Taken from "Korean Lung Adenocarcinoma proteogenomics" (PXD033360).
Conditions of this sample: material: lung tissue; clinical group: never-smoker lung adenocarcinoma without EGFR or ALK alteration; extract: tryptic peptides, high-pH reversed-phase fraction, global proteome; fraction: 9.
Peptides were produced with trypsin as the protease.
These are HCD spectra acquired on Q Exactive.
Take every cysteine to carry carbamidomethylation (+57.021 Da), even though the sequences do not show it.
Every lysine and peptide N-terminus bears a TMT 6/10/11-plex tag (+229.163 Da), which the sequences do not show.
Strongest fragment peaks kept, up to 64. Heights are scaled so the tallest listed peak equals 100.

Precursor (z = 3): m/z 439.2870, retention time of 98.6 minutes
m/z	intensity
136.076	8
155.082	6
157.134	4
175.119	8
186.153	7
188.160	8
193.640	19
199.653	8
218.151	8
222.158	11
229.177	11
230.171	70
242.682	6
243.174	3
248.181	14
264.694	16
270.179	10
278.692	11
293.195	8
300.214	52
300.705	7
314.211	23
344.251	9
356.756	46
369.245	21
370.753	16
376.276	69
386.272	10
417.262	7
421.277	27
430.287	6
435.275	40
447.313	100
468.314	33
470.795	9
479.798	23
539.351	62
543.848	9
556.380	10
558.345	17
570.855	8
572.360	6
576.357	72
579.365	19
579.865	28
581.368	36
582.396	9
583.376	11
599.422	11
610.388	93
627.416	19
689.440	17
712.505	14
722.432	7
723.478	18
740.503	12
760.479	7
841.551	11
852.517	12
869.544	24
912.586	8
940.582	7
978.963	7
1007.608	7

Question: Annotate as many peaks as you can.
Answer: 193.640 is b1 2+, 230.171 is intact tag, 243.174 is b2 2+, 270.179 is b3-NH3 2+, 278.692 is b3 2+, 314.211 is b4 2+, 370.753 is b5 2+, 376.276 is y1, 386.272 is b1, 430.287 is y2-NH3, 435.275 is b6 2+, 447.313 is y2, 468.314 is b2-NH3, 470.795 is b7 2+, 539.351 is b3-NH3, 556.380 is b3, 558.345 is y3-H2O, 576.357 is y3, 599.422 is a4, 610.388 is b4-NH3, 627.416 is b4, 689.440 is y4, 712.505 is a5, 723.478 is b5-NH3, 740.503 is b5, 760.479 is y5, 841.551 is a6, 852.517 is b6-NH3, 869.544 is b6, 912.586 is a7, 940.582 is b7

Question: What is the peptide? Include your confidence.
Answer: RVAALEAK
Certainty: high, 99%
Competing matches: none

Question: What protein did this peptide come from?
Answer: Abscission/NoCut checkpoint regulator (ZFYVE19, Q96K21), residues 152 to 159.

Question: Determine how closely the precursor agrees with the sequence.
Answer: Computed m/z 439.2869, giving +0.2 ppm error.

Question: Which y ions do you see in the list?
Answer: y1, y2, y3, y4 and y5.